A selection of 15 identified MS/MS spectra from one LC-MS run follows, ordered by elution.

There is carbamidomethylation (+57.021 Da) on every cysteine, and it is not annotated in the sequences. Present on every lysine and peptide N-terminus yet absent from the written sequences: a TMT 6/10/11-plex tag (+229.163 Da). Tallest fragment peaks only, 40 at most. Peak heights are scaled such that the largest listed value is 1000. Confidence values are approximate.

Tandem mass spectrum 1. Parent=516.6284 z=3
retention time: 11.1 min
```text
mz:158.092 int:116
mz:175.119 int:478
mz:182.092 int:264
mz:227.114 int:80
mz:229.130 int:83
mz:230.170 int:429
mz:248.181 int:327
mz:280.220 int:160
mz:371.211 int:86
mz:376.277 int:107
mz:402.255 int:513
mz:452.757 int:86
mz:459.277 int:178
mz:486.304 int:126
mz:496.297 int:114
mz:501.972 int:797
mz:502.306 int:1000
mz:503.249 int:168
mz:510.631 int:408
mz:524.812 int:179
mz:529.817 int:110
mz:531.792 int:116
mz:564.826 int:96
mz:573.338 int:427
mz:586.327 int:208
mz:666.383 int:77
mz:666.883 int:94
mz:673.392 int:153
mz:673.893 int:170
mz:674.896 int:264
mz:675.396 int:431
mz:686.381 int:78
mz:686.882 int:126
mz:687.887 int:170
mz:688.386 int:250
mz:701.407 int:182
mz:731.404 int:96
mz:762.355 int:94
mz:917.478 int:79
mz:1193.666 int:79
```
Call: RATTSASASPTLR (very likely)
Marked peaks: 158.092 is y1-NH3+, 175.119 is y1+, 230.170 is whole tag, 452.757 is b7++, 486.304 is y4+, 531.792 is b9++, 573.338 is y5+, 731.404 is y7+

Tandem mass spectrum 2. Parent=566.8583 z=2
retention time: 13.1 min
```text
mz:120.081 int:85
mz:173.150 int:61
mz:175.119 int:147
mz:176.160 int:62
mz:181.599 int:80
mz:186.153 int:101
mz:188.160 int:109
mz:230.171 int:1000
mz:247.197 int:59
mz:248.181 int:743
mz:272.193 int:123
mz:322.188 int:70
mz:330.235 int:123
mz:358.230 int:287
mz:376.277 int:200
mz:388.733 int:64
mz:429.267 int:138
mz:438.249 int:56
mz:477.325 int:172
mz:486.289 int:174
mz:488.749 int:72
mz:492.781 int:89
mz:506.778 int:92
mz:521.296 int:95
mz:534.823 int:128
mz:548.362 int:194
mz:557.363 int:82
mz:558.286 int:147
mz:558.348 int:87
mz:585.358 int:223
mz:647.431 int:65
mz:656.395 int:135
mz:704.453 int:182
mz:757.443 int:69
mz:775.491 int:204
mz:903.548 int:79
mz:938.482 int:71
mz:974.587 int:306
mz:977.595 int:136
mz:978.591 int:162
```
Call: QAGVATK (near certain)
Marked peaks: 230.171 is whole tag, 330.235 is a1+, 358.230 is b1+, 376.277 is y1+, 429.267 is b2+, 477.325 is y2+, 486.289 is b3+, 548.362 is y3+, 557.363 is a4+, 558.348 is prec-NH3++, 585.358 is b4+, 647.431 is y4+, 656.395 is b5+, 704.453 is y5+, 757.443 is b6+, 775.491 is y6+

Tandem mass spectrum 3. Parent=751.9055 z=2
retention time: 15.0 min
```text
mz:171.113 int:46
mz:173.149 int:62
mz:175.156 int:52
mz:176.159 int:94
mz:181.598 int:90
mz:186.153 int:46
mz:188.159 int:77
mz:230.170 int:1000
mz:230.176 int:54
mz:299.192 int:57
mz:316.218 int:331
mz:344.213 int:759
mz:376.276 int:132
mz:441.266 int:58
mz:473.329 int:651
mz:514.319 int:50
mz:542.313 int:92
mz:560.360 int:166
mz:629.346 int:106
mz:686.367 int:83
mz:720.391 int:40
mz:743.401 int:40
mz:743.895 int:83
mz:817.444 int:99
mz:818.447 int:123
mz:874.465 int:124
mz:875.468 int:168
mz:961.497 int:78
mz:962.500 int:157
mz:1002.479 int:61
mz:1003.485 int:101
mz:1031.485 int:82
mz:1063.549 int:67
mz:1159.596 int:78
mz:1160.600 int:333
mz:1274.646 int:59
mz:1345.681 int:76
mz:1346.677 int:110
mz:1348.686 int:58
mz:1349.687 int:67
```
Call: NPTSGPCSPK (near certain)
Marked peaks: 230.170 is whole tag, 316.218 is a1+, 344.213 is b1+, 376.276 is y1+, 441.266 is b2+, 473.329 is y2+, 514.319 is a3+, 542.313 is b3+, 560.360 is y3+, 629.346 is b4+, 686.367 is b5+, 720.391 is y4+, 817.444 is y5+, 874.465 is y6+, 961.497 is y7+, 1159.596 is y9+

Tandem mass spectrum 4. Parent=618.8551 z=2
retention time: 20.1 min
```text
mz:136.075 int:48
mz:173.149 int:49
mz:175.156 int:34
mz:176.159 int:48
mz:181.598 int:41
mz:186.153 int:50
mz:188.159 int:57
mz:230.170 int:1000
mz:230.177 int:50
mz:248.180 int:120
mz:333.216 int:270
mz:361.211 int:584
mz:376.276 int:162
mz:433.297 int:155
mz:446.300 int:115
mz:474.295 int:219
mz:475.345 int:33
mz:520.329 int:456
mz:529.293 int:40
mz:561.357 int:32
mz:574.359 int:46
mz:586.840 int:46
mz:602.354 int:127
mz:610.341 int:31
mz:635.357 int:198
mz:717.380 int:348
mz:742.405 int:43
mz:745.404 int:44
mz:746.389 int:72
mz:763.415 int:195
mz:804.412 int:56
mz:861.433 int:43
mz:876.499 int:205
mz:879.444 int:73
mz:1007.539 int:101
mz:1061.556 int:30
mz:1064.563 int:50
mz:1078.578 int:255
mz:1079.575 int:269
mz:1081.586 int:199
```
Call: MIQDSGK (near certain)
Marked peaks: 230.170 is whole tag, 333.216 is a1+, 361.211 is b1+, 376.276 is y1+, 433.297 is y2+, 446.300 is a2+, 474.295 is b2+, 520.329 is y3+, 574.359 is a3+, 602.354 is b3+, 610.341 is prec-NH3++, 635.357 is y4+, 717.380 is b4+, 745.404 is y5-H2O+, 746.389 is y5-NH3+, 763.415 is y5+, 804.412 is b5+, 861.433 is b6+, 876.499 is y6+

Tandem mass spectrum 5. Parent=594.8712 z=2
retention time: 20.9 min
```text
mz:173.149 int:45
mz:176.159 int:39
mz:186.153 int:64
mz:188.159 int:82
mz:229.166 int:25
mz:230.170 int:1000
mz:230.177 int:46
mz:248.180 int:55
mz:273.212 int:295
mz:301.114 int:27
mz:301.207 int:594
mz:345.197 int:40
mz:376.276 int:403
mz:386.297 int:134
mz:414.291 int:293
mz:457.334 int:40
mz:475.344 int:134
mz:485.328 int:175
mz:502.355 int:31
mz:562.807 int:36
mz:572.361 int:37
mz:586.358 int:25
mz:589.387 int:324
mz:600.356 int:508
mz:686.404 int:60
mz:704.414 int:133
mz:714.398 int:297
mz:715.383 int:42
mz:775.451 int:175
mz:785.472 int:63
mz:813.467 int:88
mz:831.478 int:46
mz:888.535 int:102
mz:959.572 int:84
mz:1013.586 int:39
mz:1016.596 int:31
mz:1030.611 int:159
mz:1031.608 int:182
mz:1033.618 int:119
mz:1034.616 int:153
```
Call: AIADNVK (near certain)
Marked peaks: 230.170 is whole tag, 273.212 is a1+, 301.114 is ADN internal, 301.207 is b1+, 376.276 is y1+, 386.297 is a2+, 414.291 is b2+, 457.334 is a3+, 475.344 is y2+, 485.328 is b3+, 572.361 is y3-NH3+, 586.358 is prec-NH3++, 589.387 is y3+, 600.356 is b4+, 686.404 is y4-H2O+, 704.414 is y4+, 714.398 is b5+, 775.451 is y5+, 785.472 is a6+, 813.467 is b6+, 888.535 is y6+

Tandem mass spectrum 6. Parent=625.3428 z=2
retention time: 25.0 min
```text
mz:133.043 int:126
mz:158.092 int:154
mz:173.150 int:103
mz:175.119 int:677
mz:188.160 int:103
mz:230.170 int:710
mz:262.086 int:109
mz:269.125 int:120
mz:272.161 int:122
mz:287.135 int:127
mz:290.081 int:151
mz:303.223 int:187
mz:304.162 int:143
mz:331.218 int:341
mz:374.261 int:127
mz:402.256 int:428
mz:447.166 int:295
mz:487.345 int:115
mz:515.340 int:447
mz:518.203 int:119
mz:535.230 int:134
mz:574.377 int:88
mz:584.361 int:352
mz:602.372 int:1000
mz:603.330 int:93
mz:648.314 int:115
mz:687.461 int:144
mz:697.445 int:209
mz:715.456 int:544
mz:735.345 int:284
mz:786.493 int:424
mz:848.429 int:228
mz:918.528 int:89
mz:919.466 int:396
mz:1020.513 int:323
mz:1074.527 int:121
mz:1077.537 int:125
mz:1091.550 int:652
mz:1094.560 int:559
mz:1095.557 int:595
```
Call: TALSLACER (near certain)
Marked peaks: 133.043 is immonium C(cam), 158.092 is y1-NH3+, 175.119 is y1+, 230.170 is whole tag, 262.086 is CE-CO internal, 272.161 is ALS internal, 287.135 is y2-NH3+, 290.081 is CE internal, 303.223 is a1+, 304.162 is y2+, 331.218 is b1+, 374.261 is a2+, 402.256 is b2+, 447.166 is y3-NH3+, 487.345 is a3+, 515.340 is b3+, 518.203 is y4-NH3+, 535.230 is y4+, 574.377 is a4+, 584.361 is b4-H2O+, 602.372 is b4+, 648.314 is y5+, 687.461 is a5+, 697.445 is b5-H2O+, 715.456 is b5+, 735.345 is y6+, 786.493 is b6+, 848.429 is y7+, 919.466 is y8+

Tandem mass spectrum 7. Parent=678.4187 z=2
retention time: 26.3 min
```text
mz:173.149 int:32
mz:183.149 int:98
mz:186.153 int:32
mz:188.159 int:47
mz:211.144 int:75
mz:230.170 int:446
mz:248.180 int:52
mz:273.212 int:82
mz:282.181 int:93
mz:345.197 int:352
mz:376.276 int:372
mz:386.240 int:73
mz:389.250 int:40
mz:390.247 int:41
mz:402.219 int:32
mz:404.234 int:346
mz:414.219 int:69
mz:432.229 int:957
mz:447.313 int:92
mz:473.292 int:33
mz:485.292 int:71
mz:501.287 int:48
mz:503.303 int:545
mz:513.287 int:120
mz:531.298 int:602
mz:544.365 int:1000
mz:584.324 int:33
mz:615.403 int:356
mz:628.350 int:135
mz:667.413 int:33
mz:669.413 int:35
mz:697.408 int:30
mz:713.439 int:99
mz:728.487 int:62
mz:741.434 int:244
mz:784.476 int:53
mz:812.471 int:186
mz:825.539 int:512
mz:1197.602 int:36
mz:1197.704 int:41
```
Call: DSVPLAPAK (near certain)
Marked peaks: 183.149 is PL-CO internal, 211.144 is PL internal, 230.170 is whole tag, 282.181 is PLA internal, 345.197 is b1+, 376.276 is y1+, 404.234 is a2+, 414.219 is b2-H2O+, 432.229 is b2+, 447.313 is y2+, 503.303 is a3+, 513.287 is b3-H2O+, 531.298 is b3+, 544.365 is y3+, 615.403 is y4+, 628.350 is b4+, 669.413 is prec-H2O++, 713.439 is a5+, 728.487 is y5+, 741.434 is b5+, 784.476 is a6+, 812.471 is b6+, 825.539 is y6+

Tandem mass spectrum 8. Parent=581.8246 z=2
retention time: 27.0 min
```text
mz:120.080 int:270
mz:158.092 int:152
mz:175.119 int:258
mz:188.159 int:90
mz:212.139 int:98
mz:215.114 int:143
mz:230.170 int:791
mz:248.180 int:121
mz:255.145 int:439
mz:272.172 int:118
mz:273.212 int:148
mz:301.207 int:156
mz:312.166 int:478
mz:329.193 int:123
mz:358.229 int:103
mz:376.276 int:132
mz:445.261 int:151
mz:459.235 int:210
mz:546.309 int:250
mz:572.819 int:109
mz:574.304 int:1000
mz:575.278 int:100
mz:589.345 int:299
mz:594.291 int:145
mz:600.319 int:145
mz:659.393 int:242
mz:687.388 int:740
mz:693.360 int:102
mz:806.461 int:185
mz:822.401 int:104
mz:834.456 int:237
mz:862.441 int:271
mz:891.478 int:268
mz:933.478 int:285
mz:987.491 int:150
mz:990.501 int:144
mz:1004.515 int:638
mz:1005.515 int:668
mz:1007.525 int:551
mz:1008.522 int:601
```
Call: AGSELFGPR (near certain)
Marked peaks: 120.080 is immonium F, 158.092 is y1-NH3+, 175.119 is y1+, 230.170 is whole tag, 255.145 is y2-NH3+, 272.172 is y2+, 273.212 is a1+, 301.207 is b1+, 312.166 is y3-NH3+, 329.193 is y3+, 358.229 is b2+, 445.261 is b3+, 459.235 is y4-NH3+, 546.309 is a4+, 572.819 is prec-H2O++, 574.304 is b4+, 589.345 is y5+, 659.393 is a5+, 687.388 is b5+, 806.461 is a6+, 834.456 is b6+, 862.441 is y8+, 891.478 is b7+

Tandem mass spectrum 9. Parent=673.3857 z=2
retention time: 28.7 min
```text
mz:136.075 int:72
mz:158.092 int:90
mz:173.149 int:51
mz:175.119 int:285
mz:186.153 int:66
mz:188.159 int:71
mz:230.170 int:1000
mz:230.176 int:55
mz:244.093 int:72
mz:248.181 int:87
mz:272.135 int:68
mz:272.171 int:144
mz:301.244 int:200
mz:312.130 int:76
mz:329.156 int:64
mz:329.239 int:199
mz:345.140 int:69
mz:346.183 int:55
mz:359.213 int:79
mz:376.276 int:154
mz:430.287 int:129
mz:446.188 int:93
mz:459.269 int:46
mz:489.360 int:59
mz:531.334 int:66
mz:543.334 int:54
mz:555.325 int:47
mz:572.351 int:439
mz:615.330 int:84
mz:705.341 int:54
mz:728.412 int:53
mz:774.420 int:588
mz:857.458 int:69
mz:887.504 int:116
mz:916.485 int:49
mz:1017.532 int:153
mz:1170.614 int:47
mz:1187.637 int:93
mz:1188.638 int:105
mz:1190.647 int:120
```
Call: VTTQDLIGNR (near certain)
Marked peaks: 158.092 is y1-NH3+, 175.119 is y1+, 230.170 is whole tag, 244.093 is QD internal, 272.135 is y2-NH3+, 301.244 is a1+, 329.156 is y3-NH3+, 329.239 is b1+, 345.140 is TQD internal, 346.183 is y3+, 430.287 is b2+, 446.188 is TTQD internal, 459.269 is y4+, 531.334 is b3+, 555.325 is y5-NH3+, 572.351 is y5+, 774.420 is b5+, 887.504 is b6+, 916.485 is y8+, 1017.532 is y9+

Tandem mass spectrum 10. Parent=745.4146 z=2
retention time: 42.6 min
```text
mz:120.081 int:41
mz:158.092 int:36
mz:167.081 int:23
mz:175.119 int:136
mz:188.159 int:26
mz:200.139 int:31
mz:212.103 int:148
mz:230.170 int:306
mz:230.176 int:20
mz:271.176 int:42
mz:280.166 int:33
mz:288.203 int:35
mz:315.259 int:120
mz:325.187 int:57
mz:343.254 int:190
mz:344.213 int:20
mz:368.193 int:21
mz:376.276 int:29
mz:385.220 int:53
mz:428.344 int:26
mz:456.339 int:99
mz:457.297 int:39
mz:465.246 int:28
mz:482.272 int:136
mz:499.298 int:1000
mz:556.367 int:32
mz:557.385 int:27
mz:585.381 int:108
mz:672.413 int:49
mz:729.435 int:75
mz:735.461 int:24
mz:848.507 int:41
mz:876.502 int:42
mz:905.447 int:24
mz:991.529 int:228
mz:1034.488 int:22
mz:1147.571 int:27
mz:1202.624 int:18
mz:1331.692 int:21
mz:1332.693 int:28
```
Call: LLESGFDPNIR (near certain)
Marked peaks: 120.081 is immonium F, 158.092 is y1-NH3+, 175.119 is y1+, 212.103 is PN internal, 230.170 is whole tag, 271.176 is y2-NH3+, 288.203 is y2+, 315.259 is a1+, 325.187 is PNI internal, 343.254 is b1+, 385.220 is y3-NH3+, 428.344 is a2+, 456.339 is b2+, 482.272 is y4-NH3+, 499.298 is y4+, 557.385 is a3+, 585.381 is b3+, 672.413 is b4+, 729.435 is b5+, 848.507 is a6+, 876.502 is b6+, 905.447 is y8+, 991.529 is b7+, 1034.488 is y9+, 1147.571 is y10+, 1202.624 is b9+

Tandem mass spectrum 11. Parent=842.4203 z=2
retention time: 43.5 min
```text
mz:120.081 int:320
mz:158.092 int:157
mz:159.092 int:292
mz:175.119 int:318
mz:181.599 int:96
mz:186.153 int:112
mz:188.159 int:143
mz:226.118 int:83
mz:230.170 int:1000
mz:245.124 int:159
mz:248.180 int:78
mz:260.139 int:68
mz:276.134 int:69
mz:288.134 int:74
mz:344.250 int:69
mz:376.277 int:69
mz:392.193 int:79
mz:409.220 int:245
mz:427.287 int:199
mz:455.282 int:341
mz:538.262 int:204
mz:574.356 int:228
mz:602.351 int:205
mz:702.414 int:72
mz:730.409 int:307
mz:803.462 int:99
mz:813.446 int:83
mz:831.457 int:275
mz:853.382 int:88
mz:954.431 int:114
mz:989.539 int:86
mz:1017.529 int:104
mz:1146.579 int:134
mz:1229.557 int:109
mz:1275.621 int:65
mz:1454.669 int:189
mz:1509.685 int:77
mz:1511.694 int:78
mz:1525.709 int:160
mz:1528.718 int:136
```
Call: PQFQTWEEFSR (near certain)
Marked peaks: 120.081 is immonium F, 158.092 is y1-NH3+, 159.092 is immonium W, 175.119 is y1+, 230.170 is whole tag, 245.124 is y2-NH3+, 260.139 is TW-CO internal, 276.134 is QF internal, 288.134 is TW internal, 392.193 is y3-NH3+, 409.220 is y3+, 427.287 is a2+, 455.282 is b2+, 538.262 is y4+, 574.356 is a3+, 602.351 is b3+, 702.414 is a4+, 730.409 is b4+, 803.462 is a5+, 813.446 is b5-H2O+, 831.457 is b5+, 853.382 is y6+, 954.431 is y7+, 989.539 is a6+, 1017.529 is b6+, 1146.579 is b7+, 1229.557 is y9+, 1275.621 is b8+

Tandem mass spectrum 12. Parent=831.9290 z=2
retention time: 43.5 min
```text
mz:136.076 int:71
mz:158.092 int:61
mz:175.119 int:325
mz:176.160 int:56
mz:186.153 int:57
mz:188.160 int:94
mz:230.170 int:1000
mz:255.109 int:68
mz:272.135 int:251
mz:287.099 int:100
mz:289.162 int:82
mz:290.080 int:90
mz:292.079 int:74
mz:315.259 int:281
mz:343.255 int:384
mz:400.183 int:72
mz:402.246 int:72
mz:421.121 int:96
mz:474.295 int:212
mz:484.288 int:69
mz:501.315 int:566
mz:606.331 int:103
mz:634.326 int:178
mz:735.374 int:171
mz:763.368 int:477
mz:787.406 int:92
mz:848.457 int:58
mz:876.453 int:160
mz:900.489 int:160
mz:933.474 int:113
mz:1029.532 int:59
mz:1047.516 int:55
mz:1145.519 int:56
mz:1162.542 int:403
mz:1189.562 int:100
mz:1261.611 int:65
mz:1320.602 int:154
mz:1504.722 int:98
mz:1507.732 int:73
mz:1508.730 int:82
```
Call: LMCELGNDVINR (near certain)
Marked peaks: 158.092 is y1-NH3+, 175.119 is y1+, 230.170 is whole tag, 272.135 is y2-NH3+, 287.099 is GND internal, 289.162 is y2+, 290.080 is CE internal, 292.079 is MC internal, 315.259 is a1+, 343.255 is b1+, 400.183 is LGND internal, 402.246 is y3+, 421.121 is MCE internal, 474.295 is b2+, 484.288 is y4-NH3+, 501.315 is y4+, 606.331 is a3+, 634.326 is b3+, 735.374 is a4+, 763.368 is b4+, 787.406 is y7+, 848.457 is a5+, 876.453 is b5+, 900.489 is y8+, 933.474 is b6+, 1029.532 is y9+, 1047.516 is b7+, 1145.519 is b8-NH3+, 1162.542 is b8+, 1189.562 is y10+, 1261.611 is b9+, 1320.602 is y11+

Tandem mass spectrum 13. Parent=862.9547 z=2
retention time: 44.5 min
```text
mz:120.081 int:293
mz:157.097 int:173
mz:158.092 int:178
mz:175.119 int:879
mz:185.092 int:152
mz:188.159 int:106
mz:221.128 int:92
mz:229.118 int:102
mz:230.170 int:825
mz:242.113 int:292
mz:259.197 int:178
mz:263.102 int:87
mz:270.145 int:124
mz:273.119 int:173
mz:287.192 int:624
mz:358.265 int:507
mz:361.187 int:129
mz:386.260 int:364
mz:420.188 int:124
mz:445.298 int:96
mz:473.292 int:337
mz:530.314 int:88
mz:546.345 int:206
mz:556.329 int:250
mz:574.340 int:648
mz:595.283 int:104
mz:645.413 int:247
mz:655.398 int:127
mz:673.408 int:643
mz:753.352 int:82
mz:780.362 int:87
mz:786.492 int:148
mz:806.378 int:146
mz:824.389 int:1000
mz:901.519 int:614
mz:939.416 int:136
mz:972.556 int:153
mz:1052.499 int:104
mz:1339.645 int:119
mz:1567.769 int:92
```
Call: GVSTVIDAASGTFDR (near certain)
Marked peaks: 120.081 is immonium F, 158.092 is y1-NH3+, 175.119 is y1+, 229.118 is ID internal, 230.170 is whole tag, 259.197 is a1+, 263.102 is FD internal, 273.119 is y2-NH3+, 287.192 is b1+, 358.265 is a2+, 386.260 is b2+, 420.188 is y3-NH3+, 445.298 is a3+, 473.292 is b3+, 546.345 is a4+, 556.329 is b4-H2O+, 574.340 is b4+, 595.283 is y5+, 645.413 is a5+, 655.398 is b5-H2O+, 673.408 is b5+, 753.352 is y7+, 786.492 is b6+, 806.378 is y8-H2O+, 824.389 is y8+, 901.519 is b7+, 939.416 is y9+, 972.556 is b8+, 1052.499 is y10+, 1339.645 is y13+

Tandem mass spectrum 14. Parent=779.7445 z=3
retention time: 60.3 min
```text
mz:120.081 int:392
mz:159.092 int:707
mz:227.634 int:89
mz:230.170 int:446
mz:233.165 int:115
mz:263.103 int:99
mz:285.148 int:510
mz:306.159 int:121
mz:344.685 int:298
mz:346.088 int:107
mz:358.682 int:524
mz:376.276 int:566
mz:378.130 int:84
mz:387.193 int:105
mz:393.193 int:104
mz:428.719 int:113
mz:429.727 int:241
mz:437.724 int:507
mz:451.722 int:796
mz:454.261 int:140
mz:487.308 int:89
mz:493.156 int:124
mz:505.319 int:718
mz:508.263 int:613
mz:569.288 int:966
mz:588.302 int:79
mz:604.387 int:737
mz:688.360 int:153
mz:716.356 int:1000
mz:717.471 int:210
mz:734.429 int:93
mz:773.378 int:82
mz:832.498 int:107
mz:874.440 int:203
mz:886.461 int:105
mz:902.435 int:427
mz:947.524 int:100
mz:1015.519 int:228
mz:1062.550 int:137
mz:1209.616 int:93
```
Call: SHDFWLLFDDDIVEK (near certain)
Marked peaks: 120.081 is immonium F, 159.092 is immonium W, 227.634 is b2++, 230.170 is whole tag, 263.103 is DF internal, 285.148 is b3++, 346.088 is DDD internal, 358.682 is b4++, 376.276 is y1+, 378.130 is FDD internal, 451.722 is b5++, 454.261 is b2+, 487.308 is y2-H2O+, 493.156 is FDDD internal, 505.319 is y2+, 508.263 is b6++, 569.288 is b3+, 604.387 is y3+, 688.360 is a4+, 716.356 is b4+, 717.471 is y4+, 832.498 is y5+, 874.440 is a5+, 902.435 is b5+, 947.524 is y6+, 1015.519 is b6+, 1062.550 is y7+, 1209.616 is y8+

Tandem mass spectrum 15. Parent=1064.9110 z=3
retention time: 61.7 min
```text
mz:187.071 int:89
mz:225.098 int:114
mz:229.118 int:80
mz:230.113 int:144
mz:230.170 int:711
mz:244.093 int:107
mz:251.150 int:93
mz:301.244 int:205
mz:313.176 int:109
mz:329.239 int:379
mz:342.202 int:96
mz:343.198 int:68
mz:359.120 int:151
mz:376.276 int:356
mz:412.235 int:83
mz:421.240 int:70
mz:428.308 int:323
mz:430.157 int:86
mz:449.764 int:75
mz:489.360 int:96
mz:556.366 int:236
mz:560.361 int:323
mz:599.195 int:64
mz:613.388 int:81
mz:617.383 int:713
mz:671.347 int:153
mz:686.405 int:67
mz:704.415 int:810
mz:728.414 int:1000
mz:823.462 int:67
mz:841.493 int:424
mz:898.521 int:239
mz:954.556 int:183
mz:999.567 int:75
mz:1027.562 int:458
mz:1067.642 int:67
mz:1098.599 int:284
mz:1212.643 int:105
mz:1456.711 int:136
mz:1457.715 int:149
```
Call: VVQGDIGEANEDVTQIVEILHSGPSK (near certain)
Marked peaks: 187.071 is GE internal, 225.098 is HS internal, 229.118 is DI internal, 230.113 is TQ internal, 230.170 is whole tag, 244.093 is NE internal, 251.150 is LH internal, 301.244 is a1+, 329.239 is b1+, 342.202 is IVE internal, 343.198 is TQI internal, 359.120 is NED internal, 376.276 is y1+, 412.235 is y6-H2O++, 421.240 is y6++, 428.308 is b2+, 430.157 is ANED internal, 556.366 is b3+, 560.361 is y3+, 613.388 is b4+, 617.383 is y4+, 686.405 is y5-H2O+, 704.415 is y5+, 728.414 is b5+, 823.462 is y6-H2O+, 841.493 is b6+, 898.521 is b7+, 954.556 is y7+, 999.567 is a8+, 1027.562 is b8+, 1067.642 is y8+, 1098.599 is b9+, 1212.643 is b10+, 1456.711 is b12+, 1457.715 is b12+ isotope

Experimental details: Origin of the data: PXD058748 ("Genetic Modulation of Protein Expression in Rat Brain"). Organism(s): Rattus norvegicus. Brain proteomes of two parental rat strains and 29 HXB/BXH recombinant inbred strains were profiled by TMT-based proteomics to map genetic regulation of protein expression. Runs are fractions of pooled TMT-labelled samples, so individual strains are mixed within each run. Recorded for this sample: material: whole brain. The peptides result from digestion with trypsin. Spectra from Orbitrap Fusion, fragmentation method HCD.